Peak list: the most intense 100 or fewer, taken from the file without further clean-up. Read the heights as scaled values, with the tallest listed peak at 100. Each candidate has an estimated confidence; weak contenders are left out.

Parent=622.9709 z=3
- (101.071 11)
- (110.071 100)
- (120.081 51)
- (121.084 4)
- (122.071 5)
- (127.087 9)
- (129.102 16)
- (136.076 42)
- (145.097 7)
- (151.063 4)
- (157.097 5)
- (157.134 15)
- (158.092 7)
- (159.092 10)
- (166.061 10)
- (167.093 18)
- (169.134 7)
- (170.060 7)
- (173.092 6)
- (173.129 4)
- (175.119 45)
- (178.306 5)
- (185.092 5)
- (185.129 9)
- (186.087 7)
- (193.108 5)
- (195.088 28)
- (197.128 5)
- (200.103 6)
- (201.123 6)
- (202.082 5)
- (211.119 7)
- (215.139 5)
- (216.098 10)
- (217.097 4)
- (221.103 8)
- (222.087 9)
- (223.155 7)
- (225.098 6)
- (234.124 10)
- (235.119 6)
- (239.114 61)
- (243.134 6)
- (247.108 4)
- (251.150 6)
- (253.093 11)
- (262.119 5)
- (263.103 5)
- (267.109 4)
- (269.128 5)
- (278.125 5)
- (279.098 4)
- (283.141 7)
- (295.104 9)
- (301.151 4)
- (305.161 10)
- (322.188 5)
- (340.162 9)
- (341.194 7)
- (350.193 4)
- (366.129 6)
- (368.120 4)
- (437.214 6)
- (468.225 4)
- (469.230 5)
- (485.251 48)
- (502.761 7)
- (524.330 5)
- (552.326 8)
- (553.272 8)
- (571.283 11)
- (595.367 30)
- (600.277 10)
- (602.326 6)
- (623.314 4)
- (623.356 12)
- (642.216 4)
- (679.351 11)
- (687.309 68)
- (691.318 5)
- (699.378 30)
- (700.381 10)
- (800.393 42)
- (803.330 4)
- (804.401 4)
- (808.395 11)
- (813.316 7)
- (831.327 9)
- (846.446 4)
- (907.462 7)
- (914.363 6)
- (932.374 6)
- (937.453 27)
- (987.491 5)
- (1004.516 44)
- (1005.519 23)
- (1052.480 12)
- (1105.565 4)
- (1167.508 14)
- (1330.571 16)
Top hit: IANFDSNTPVENKFDR
Est. probability: 98%
Chemical formula: C81H123N23O28 | Theoretical neutral mass: 1865.8908 Da | Protein match: Hemocytin (O3P69_017069, A0AAW0TU39) | Protein positions: 3586-3601 | Taxon: Scylla paramamosain | Cleavage: one end was not made by the enzyme | Order not shown by the fragments: I1-A2, N3-N7, N12-K13, F14-D15
Matched peaks:
120.081	imm(F)
121.084	imm(F) isotope
157.134	a2
158.092	y1-NH3
175.119	y1
185.129	b2
437.214	y3
502.761	y8^2+
679.351	y5
808.395	y6
907.462	y7
987.491	y8-NH3
1004.516	y8
1005.519	y8 isotope
1105.565	y9

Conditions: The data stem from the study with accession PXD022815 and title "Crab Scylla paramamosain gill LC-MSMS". The sample comes from Scylla paramamosain. Digestion enzyme: trypsin. The fragmentation method was HCD, and the measurements were made on Orbitrap Fusion Lumos.